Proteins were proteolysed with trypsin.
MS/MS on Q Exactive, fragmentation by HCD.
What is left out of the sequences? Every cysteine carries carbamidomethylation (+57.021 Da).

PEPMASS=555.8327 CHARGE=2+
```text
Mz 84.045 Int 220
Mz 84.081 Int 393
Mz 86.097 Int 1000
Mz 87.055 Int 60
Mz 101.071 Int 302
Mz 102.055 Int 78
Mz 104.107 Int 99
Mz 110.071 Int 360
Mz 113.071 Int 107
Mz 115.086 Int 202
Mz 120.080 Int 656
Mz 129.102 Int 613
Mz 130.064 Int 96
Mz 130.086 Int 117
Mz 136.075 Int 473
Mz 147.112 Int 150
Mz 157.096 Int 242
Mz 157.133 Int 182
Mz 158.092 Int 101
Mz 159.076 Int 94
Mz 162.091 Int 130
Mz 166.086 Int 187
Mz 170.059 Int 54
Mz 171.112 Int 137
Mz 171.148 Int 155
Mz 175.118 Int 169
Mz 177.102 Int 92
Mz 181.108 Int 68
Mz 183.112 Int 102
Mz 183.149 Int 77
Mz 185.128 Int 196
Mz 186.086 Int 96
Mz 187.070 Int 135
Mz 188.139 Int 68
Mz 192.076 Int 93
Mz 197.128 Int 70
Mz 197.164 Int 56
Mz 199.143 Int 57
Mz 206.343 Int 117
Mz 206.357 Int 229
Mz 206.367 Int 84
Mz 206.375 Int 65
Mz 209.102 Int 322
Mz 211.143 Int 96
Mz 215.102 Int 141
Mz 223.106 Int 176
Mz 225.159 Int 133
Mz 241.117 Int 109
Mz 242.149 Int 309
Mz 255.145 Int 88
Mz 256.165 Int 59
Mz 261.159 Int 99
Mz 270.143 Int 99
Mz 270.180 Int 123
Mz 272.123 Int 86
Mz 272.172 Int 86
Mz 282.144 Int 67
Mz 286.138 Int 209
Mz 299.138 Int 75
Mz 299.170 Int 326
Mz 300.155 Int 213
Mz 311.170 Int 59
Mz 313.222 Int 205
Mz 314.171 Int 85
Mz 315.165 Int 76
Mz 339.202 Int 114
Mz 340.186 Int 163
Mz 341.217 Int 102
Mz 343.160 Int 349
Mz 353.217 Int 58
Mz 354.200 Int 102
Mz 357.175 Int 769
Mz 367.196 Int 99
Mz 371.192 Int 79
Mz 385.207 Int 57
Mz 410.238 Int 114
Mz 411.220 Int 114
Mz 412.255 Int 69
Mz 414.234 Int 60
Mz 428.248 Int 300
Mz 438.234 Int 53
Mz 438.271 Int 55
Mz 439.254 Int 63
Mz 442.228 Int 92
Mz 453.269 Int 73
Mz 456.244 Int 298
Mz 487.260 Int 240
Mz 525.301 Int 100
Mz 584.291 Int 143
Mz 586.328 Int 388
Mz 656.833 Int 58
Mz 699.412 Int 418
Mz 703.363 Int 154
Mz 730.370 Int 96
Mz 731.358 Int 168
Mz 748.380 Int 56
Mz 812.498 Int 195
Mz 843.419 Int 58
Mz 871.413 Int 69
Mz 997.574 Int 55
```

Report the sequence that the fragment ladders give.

Neutral mass 1109.651 Da (precursor m/z 555.8327, 2+).

y ladder, read from the C-terminal end, beginning with water plus a proton (19.018):
y1 175.118: +156.100 = R
y2 272.172: +97.054 = P
y4 487.260: +215.088 = a gap that fits N + T, or Q + S (order open)
y5 586.328: +99.068 = V
y6 699.412: +113.084 = L/I
y7 812.498: +113.086 = L/I
y9 997.574: +185.076 = a gap that fits A + N, or G + Q (order open)
From the final y ion to the whole peptide (MH+): 113.08 = L/I

From a start of one proton (1.007), the b ions read from the N-terminal end:
b2 171.112: +170.105 = a gap that fits A + V, or G + L/I (order open)
b3 299.170: +128.058 = Q
b4 412.255: +113.085 = L/I

The complement of y 997.574 lies 57.02 from b 171.112: G

From these steps alone: LGQLLV[215.088 Da]PR. L is written for L/I.

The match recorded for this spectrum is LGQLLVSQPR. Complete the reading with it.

215.088 Da is SQ, whose residues add up to 215.091.
Its calculated mass is 1109.656 Da, and the precursor gives 1109.651.

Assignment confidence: confident, 99%
Peak identities: 86.097: imm. L/I; 699.412: y6; 586.328: y5; 299.170: b3; 101.071: imm. Q; 428.248: internal-LVSQ; 487.260: y4; 84.045: imm. Q-NH3; 812.498: y7; 175.118: y1; 171.112: b2; 158.092: y1-NH3; 255.145: y2-NH3; 272.172: y2; 315.165: internal-VSQ; 412.255: b4; 282.144: b3-NH3; 997.574: y9